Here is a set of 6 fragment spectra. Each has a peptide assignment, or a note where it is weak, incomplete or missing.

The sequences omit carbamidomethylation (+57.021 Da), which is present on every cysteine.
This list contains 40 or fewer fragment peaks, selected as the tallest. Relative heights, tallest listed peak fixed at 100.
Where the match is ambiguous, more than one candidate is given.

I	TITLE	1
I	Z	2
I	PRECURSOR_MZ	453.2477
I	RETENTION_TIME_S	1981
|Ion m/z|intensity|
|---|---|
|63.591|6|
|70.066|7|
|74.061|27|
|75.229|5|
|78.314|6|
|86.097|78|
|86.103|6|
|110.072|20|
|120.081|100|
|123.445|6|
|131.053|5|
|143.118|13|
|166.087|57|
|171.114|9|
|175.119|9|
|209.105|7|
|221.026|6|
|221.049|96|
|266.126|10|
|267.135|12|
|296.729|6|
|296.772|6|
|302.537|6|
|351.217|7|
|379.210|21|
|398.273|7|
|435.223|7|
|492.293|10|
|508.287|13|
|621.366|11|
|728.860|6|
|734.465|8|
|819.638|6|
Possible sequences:
* IGHALFTF, probability 0.98
Fragment ions:
- T immonium, 74.061
- L/I immonium, 86.097
- H immonium, 110.072
- F immonium, 120.081
- a2, 143.118
- y1, 166.087
- b2, 171.114
- int HA, 209.105
- int GHA, 266.126
- y2, 267.135
- a4, 351.217
- b4, 379.210
- b5, 492.293

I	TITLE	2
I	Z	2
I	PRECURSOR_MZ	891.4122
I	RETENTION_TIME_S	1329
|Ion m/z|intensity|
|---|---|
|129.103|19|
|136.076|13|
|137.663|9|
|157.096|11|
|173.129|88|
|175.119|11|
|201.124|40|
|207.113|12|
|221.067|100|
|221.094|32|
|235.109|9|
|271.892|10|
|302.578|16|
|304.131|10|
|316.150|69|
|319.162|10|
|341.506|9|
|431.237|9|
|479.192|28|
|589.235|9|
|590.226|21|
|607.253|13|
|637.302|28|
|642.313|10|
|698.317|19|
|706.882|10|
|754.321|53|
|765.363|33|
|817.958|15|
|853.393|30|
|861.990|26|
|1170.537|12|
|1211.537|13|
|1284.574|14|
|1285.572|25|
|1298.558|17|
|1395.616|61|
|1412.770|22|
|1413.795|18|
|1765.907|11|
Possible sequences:
* TVDAPSS[Formyl]GSVVFQCGDK, probability 0.45
* TVDAPSSGS[Formyl]VVFQCGDK, probability 0.45
Localization is not certain.
Fragment ions, taking the likeliest candidate:
- y1-H2O, 129.103
- a2, 173.129
- b2, 201.124
- b3, 316.150
- y3, 319.162
- y4, 479.192
- y5-H2O, 589.235
- y5-NH3, 590.226
- y5, 607.253
- y13²⁺, 698.317
- y6, 754.321
- y7, 853.393
- y11, 1211.537
- y12, 1298.558
- y13, 1395.616

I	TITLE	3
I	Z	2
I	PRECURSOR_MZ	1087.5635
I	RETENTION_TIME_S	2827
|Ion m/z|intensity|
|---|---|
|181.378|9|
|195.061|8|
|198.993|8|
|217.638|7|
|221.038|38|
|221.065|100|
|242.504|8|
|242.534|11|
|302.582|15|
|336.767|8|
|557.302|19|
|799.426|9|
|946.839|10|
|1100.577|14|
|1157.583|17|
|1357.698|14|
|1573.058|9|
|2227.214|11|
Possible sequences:
* FSTVFSFSIGPGFLEPGLDR picked at isotope +1, probability 0.90
Fragment ions:
- y5, 557.302
- y7, 799.426
- y10, 1100.577
- y11, 1157.583
- y13, 1357.698

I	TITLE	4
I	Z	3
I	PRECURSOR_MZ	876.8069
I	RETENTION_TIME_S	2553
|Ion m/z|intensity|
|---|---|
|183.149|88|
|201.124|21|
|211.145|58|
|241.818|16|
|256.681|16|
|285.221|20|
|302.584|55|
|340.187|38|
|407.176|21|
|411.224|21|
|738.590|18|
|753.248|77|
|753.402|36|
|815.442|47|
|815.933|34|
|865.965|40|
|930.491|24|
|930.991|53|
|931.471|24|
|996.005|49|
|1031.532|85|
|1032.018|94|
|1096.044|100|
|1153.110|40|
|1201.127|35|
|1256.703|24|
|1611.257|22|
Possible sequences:
* LLPLEAMETPEFLQLQNEISRR picked at isotope +1, probability 0.90
Fragment ions:
- int PLE, 340.187
- int PLEA, 411.224
- y13²⁺, 815.442
- y14²⁺, 865.965
- y15²⁺, 930.491
- y15²⁺ 13C, 930.991
- y16²⁺, 996.005
- y17²⁺, 1031.532
- y18²⁺, 1096.044
- y20²⁺, 1201.127
- y10, 1256.703

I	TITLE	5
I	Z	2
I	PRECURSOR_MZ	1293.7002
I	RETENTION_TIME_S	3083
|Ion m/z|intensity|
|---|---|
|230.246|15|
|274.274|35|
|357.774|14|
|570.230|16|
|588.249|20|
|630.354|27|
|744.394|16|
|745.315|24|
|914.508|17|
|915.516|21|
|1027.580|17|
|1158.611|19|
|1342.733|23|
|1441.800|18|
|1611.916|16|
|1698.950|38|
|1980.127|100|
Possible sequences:
* SGTSMAAPALSGIVALMLAVNPGLSTR picked at isotope +1, probability 0.90
Fragment ions:
- b7-H2O, 588.249
- y6, 630.354
- y7, 744.394
- y9, 914.508
- y9 13C, 915.516
- y10, 1027.580
- y11, 1158.611
- y13, 1342.733
- y14, 1441.800
- y16, 1611.916
- y17, 1698.950
- y20, 1980.127

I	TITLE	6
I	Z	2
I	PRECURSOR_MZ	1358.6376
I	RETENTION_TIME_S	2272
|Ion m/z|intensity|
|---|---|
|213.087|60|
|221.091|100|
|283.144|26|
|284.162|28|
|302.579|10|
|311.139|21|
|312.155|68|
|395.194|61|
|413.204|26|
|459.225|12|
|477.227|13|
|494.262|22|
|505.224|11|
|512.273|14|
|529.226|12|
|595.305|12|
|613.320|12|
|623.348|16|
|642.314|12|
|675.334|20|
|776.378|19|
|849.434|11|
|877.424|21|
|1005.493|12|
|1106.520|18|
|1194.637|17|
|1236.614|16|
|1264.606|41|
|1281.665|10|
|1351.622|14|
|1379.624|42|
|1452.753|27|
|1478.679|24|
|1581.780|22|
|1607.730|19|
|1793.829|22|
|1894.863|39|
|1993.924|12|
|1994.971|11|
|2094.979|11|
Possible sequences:
* YFPDVTVTWEVDGTTQTTGIENS[Formyl]K, probability 0.70
* YFPDVTVTWEVDGTTQTT[Formyl]GIENSK, probability 0.05
Localization is not certain.
Fragment ions, taking the likeliest candidate:
- a2, 283.144
- b2, 311.139
- int PDV, 312.155
- int PDVT, 413.204
- int FPDV, 459.225
- y4, 505.224
- int PDVTV, 512.273
- int PDVTVT, 613.320
- y6, 675.334
- y7, 776.378
- y8, 877.424
- y9, 1005.493
- y10, 1106.520
- y12, 1264.606
- y13, 1379.624
- y14, 1478.679
- y15, 1607.730
- y16, 1793.829
- y17, 1894.863
- y18, 1993.924
- y19, 2094.979

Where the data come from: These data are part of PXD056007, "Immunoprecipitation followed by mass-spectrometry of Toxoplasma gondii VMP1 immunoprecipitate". Organism of origin: Toxoplasma gondii RH. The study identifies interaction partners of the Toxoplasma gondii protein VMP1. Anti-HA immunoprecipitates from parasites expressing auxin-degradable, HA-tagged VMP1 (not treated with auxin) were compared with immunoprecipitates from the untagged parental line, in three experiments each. Tachyzoites lysed in NP-40 buffer; anti-HA immunoprecipitation with protein A/G magnetic beads; short SDS-PAGE, in-gel trypsin digestion; LC-MS/MS on Q Exactive HF with HCD fragmentation. Experimental condition: strain: RH TIR1; material: tachyzoites grown in human foreskin fibroblasts; genotype: VMP1 auxin-inducible degron, HA-tagged; treatment: no auxin (IAA); time: 48 h post-infection; extract: anti-HA immunoprecipitate. The digestion used trypsin. MS/MS on Q Exactive HF, fragmentation by HCD.